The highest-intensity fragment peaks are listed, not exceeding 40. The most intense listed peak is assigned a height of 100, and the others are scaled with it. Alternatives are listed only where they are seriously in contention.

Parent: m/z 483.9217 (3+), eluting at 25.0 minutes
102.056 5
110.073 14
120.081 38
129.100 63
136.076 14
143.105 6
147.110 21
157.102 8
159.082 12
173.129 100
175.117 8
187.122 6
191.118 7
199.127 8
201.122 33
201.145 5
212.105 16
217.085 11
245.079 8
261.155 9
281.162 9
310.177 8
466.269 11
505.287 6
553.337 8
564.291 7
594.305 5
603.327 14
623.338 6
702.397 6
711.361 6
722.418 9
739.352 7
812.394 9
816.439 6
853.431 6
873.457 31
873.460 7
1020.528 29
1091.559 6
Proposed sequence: SIASAFGNVHGVYK
Chance of being right: 99%
Other contenders: none close
Modifications: none
Calculated mass: 1448.7412 Da
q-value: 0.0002
Peptide ends: one end was not made by the enzyme
Order taken from the database: S1-I2, A3-S4, G11-V12
Assigned peaks:
* 110.073 = imm H
* 120.081 = imm F
* 136.076 = imm Y
* 147.110 = y1
* 173.129 = a2
* 201.122 = b2
* 310.177 = y2
* 466.269 = y4
* 603.327 = y5
* 702.397 = y6
* 816.439 = y7
* 873.457 = y8
* 1020.528 = y9
* 1091.559 = y10

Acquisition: Digested with trypsin.